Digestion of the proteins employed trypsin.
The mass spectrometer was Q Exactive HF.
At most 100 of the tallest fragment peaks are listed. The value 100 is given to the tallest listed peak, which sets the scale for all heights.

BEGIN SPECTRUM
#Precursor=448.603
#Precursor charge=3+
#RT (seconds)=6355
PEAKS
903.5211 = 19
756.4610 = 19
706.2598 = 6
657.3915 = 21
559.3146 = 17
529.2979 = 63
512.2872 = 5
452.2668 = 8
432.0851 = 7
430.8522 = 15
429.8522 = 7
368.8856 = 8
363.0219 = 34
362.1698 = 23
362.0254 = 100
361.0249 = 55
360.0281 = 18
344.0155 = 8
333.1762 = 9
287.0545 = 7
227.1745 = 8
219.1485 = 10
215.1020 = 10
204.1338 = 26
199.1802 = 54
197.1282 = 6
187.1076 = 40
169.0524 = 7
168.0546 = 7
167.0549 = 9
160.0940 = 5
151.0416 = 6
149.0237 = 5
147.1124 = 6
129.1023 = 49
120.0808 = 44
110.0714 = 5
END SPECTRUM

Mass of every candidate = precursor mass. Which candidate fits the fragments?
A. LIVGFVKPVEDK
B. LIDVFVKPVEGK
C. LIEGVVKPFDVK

The answer is B, LIDVFVKPVEGK.

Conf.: firm, 99%
Marked peaks: y1 (147.1124), y2 (204.1338), y3 (333.1762), y5 (529.2979), y6 (657.3915), y7 (756.4610), y8 (903.5211), y8²⁺ (452.2668), y10²⁺ (559.3146), b2 (227.1745), y1-H2O (129.1023), y2-NH3 (187.1076), a2 (199.1802), int(PV) (197.1282), int(DV) (215.1020), int(DVF) (362.1698), imm. F (120.0808)